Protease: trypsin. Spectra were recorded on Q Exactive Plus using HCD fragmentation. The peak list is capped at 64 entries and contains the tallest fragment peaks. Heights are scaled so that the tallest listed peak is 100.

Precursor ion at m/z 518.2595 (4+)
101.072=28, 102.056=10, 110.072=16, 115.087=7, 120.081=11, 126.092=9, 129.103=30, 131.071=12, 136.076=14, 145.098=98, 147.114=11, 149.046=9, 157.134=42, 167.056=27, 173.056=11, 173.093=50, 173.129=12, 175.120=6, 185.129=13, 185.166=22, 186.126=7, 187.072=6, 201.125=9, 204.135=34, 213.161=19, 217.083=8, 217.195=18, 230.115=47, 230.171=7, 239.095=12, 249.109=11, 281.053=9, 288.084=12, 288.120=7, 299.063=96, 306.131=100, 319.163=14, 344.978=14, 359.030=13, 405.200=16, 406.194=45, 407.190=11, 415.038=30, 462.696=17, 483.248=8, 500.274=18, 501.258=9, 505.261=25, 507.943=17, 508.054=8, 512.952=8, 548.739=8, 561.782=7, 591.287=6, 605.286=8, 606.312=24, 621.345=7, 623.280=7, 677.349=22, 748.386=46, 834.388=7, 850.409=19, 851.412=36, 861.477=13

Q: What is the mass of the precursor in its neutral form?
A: With 1.00728 as the proton mass, (m/z − 1.00728) × 4 = 2069.009 Da.

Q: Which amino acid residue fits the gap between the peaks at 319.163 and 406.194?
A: Here the gap is 87.031, a match for serine (S) with its residue mass of 87.032.

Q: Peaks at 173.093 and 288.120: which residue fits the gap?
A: A difference of 115.027 is observed; it matches aspartate (D), residue mass 115.027.

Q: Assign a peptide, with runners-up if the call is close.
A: {"TADGDEGGKHQLIAATVSDGK": "almost certain"}

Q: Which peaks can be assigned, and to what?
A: [(101.072, "imm(Q)"), (102.056, "imm(E)"), (110.072, "imm(H)"), (129.103, "y1-H2O"), (145.098, "a2"), (147.114, "y1"), (173.093, "b2"), (186.126, "y2-H2O"), (204.135, "y2"), (288.084, "int. DGD"), (288.120, "b3"), (319.163, "y3"), (406.194, "y4"), (505.261, "y5"), (548.739, "b11(2+)"), (605.286, "b12(2+)"), (606.312, "y6"), (677.349, "y7"), (748.386, "y8"), (861.477, "y9")]

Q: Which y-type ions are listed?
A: y1, y2, y3, y4, y5, y6, y7, y8 and y9.

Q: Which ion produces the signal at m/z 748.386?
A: The identity of the m/z 748.386 peak is y8: the last 8 residues (AATVSDGK), charge 1+.

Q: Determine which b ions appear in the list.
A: b2, b3, b11 and b12.